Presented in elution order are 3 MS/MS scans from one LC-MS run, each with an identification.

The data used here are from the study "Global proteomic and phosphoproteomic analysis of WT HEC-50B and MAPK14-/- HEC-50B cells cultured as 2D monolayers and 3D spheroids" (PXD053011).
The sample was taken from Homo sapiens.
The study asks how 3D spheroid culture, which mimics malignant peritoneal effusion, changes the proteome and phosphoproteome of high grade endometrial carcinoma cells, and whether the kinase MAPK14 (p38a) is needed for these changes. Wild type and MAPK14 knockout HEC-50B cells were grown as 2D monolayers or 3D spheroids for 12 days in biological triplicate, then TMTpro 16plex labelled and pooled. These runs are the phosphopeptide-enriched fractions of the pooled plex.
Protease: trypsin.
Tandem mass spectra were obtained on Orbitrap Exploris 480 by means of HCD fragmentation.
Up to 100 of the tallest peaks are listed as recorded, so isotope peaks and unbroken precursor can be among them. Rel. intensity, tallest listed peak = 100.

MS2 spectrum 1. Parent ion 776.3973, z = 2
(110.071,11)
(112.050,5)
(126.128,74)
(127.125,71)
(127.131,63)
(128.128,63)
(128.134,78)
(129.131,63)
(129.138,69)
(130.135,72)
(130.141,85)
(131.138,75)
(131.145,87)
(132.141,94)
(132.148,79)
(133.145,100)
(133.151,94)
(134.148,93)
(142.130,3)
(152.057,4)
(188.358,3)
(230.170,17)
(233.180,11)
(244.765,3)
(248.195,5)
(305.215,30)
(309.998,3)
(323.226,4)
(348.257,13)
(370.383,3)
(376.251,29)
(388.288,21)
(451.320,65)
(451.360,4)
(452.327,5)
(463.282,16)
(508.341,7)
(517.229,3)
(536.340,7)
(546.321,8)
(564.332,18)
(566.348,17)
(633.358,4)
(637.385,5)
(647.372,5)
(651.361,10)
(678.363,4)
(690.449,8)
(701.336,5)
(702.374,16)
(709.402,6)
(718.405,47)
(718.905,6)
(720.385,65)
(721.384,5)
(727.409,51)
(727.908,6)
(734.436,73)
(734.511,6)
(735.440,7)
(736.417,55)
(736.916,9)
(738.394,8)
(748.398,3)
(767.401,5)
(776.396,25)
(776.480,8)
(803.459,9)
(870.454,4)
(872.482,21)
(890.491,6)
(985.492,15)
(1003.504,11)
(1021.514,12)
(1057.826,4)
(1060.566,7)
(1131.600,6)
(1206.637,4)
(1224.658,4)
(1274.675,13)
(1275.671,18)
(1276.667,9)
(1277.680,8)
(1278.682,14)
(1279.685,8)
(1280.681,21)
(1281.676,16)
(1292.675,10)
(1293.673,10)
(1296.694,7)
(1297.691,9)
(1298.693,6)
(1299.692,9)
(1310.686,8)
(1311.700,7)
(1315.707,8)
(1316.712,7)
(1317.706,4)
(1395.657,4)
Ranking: {"[TMTpro]-ASTSS[Phospho]PADK[TMTpro]": 0.99}
Share of listed intensity explained: 76%
Bonds covered: 8 of 8
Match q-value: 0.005
Annotated peaks:
- reporter, 126.128
- reporter, 127.125
- reporter, 127.131
- reporter, 128.128
- reporter, 128.134
- reporter, 129.131
- reporter, 129.138
- reporter, 130.135
- reporter, 130.141
- reporter, 131.138
- reporter, 131.145
- reporter, 132.141
- reporter, 132.148
- reporter, 133.145
- reporter, 133.151
- reporter, 134.148
- intact tag, 305.215
- a1, 348.257
- b1, 376.251
- y1, 451.320
- y1 M+1, 452.327
- b2, 463.282
- a3, 536.340
- b3-H2O, 546.321
- b3, 564.332
- y2, 566.348
- b4-H2O, 633.358
- y3, 637.385
- b4, 651.361
- b5-H3PO4, 720.385
- b5-H3PO4 M+1, 721.384
- parent-H3PO4++, 727.409
- parent-H3PO4++ M+1, 727.908
- y4, 734.436
- y4 M+1, 735.440
- parent-H2O++, 767.401
- parent++, 776.396
- y5-H3PO4, 803.459
- y6-H3PO4, 890.491
- b8-H3PO4, 1003.504

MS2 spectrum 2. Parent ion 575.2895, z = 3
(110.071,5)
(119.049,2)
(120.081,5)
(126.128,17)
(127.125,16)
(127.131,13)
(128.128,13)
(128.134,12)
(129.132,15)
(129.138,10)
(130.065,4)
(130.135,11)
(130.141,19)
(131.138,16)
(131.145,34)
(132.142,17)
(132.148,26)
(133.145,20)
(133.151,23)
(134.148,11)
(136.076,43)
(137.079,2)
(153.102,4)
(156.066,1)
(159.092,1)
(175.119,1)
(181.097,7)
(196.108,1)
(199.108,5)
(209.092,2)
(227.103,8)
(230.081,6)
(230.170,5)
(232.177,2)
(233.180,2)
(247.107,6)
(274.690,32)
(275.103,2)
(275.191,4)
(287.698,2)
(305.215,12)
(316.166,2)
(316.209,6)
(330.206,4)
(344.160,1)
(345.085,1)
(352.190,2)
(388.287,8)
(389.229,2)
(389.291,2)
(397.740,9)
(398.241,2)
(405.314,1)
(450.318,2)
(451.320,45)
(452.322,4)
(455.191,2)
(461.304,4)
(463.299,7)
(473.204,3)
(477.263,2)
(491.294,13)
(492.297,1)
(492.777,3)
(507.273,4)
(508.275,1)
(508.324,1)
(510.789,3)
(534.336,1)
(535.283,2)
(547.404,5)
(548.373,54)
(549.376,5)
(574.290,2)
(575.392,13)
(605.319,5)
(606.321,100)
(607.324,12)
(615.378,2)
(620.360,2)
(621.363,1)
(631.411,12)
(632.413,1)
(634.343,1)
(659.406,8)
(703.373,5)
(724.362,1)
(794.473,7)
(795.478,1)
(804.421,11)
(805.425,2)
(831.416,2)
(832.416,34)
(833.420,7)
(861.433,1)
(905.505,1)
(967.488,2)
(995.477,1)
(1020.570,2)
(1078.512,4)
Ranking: {"[TMTpro]-WDPEYT[Phospho]PK[TMTpro]": 0.99}
Share of listed intensity explained: 83%
Bonds covered: 7 of 7
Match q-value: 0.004
Annotated peaks:
- reporter, 126.128
- reporter, 127.125
- reporter, 127.131
- reporter, 128.128
- reporter, 128.134
- reporter, 129.132
- reporter, 129.138
- reporter, 130.135
- reporter, 130.141
- reporter, 131.138
- reporter, 131.145
- reporter, 132.142
- reporter, 132.148
- reporter, 133.145
- reporter, 133.151
- reporter, 134.148
- imm. Y, 136.076
- imm. Y M+1, 137.079
- imm. W, 159.092
- internal PE-CO, 199.108
- internal PE-H2O, 209.092
- internal PE, 227.103
- y2++, 274.690
- y2++ M+1, 275.191
- intact tag, 305.215
- y3-H3PO4++, 316.209
- internal YT[Phospho], 345.085
- y4-H3PO4++, 397.740
- y4-H3PO4++ M+1, 398.241
- y1, 451.320
- y1 M+1, 452.322
- a1, 463.299
- b1, 491.294
- b1 M+1, 492.297
- y6-H3PO4++, 510.789
- y2, 548.373
- y2 M+1, 549.376
- b2, 606.321
- b2 M+1, 607.324
- y3-H3PO4, 631.411
- y3-H3PO4 M+1, 632.413
- b3, 703.373
- y4-H3PO4, 794.473
- y4-H3PO4 M+1, 795.478
- a4, 804.421
- a4 M+1, 805.425
- b4, 832.416
- b4 M+1, 833.420
- a5, 967.488
- b5, 995.477
- y6-H3PO4, 1020.570
- b6-H3PO4, 1078.512

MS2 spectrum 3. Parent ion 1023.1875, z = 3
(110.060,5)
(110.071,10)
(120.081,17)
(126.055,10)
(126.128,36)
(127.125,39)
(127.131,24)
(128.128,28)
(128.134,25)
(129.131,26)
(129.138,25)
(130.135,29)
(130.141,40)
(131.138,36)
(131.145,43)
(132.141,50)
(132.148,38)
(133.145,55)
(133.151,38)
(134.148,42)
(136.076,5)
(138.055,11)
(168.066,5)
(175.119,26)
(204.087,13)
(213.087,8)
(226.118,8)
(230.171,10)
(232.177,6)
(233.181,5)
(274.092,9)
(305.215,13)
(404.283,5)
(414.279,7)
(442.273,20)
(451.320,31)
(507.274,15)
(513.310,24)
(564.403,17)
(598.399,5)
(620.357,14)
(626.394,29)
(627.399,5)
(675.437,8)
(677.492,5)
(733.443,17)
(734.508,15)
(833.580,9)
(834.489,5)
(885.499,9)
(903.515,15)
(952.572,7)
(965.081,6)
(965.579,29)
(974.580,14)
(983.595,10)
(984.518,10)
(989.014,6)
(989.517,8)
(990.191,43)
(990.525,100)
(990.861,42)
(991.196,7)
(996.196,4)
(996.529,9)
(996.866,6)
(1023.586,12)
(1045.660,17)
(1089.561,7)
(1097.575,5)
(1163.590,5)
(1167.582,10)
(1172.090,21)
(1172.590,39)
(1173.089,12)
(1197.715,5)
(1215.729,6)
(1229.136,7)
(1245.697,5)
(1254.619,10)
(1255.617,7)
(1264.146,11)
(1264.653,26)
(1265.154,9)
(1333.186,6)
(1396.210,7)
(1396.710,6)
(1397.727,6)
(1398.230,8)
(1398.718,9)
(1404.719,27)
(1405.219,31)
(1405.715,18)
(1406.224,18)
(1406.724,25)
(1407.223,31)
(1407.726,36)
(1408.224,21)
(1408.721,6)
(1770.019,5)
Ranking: {"[TMTpro]-HAIPS[Phospho]AERGPGLLESPSIFNFTADR picked at isotope +1": 0.99}
Share of listed intensity explained: 62%
Bonds covered: 8 of 24
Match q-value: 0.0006
Annotated peaks:
- imm. H, 110.071
- imm. F, 120.081
- reporter, 126.128
- reporter, 127.125
- reporter, 127.131
- reporter, 128.128
- reporter, 128.134
- reporter, 129.131
- reporter, 129.138
- reporter, 130.135
- reporter, 130.141
- reporter, 131.138
- reporter, 131.145
- reporter, 132.141
- reporter, 132.148
- reporter, 133.145
- reporter, 133.151
- reporter, 134.148
- y1, 175.119
- intact tag, 305.215
- a1, 414.279
- b1, 442.273
- b2, 513.310
- a3, 598.399
- b3, 626.394
- b3 M+1, 627.399
- y18++, 989.014
- y18++ M+1, 989.517
- parent-H3PO4+++, 990.191
- parent-H3PO4+++ M+1, 990.525
- parent-H3PO4+++ M+2, 990.861
- parent-H3PO4+++ M+3, 991.196
- b19-H2O++, 1163.590
- y10, 1167.582
- y22-H3PO4++, 1172.090
- b19++, 1172.590
- b19++ M+1, 1173.089
- y11, 1254.619
- y11 M+1, 1255.617
- y24-H3PO4++, 1264.146
- y24-H3PO4++ M+1, 1264.653
- y24-H3PO4++ M+2, 1265.154